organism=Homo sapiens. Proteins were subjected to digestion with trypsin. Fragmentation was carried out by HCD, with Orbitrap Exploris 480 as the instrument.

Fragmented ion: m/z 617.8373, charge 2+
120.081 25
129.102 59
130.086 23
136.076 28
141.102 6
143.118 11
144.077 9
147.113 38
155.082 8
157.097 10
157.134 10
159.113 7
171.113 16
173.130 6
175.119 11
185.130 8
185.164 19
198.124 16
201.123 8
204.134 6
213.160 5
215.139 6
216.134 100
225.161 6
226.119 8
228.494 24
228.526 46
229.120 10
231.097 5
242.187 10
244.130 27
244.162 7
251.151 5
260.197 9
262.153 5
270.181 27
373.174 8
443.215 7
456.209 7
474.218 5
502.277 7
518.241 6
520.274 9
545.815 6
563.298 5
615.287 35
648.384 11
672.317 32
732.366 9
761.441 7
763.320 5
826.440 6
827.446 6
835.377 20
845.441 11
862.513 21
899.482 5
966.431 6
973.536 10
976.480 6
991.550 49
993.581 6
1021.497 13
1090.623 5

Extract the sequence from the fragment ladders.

Precursor m/z 617.8373, charge 2+, neutral mass 1233.660 Da.

y series, reading in from the C-terminus, initial value water plus a proton (19.018):
y1 147.113: +128.095 = K
y2 260.197: +113.084 = L/I
y4 520.274: +260.077 = a gap that fits E + M (order open)
y5 648.384: +128.110 = K
y7 862.513: +214.129 = a gap that fits L/I + T (order open)
y8 991.550: +129.037 = E
y9 1090.623: +99.073 = V
Step from the last y ion to MH+: 144.04 = S with the terminal +57.02

From the N-terminus, the b series, with one proton (1.007) as its origin:
b2 244.130: +243.123 = a gap that fits D + K, or R + S (order open)
b3 373.174: +129.044 = E
b4 474.218: +101.044 = T

Across the two ladders, b 474.218 to the complement of y 648.384: 113.07 = L/I

Combined: (+57.02)-SVETLK<gap 260.077>LK. These steps give only the mass of each gap. I and L are not distinguished.

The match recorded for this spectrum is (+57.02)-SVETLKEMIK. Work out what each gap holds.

Gap 260.077 -> EM (260.083)
Total: 1233.664 Da calculated, 1233.660 Da from the precursor.

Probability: 85%
Peaks accounted for:
147.11 → y1
260.20 → y2
520.27 → y4
648.38 → y5
862.51 → y7
991.55 → y8
1090.62 → y9
545.82 → y9++
244.13 → b2
373.17 → b3
474.22 → b4
129.10 → y1-H2O
130.09 → y1-NH3
242.19 → y2-H2O
502.28 → y4-H2O
973.54 → y8-H2O
226.12 → b2-H2O
456.21 → b4-H2O
826.44 → b7-H2O
216.13 → a2
827.45 → b7-H2O M+1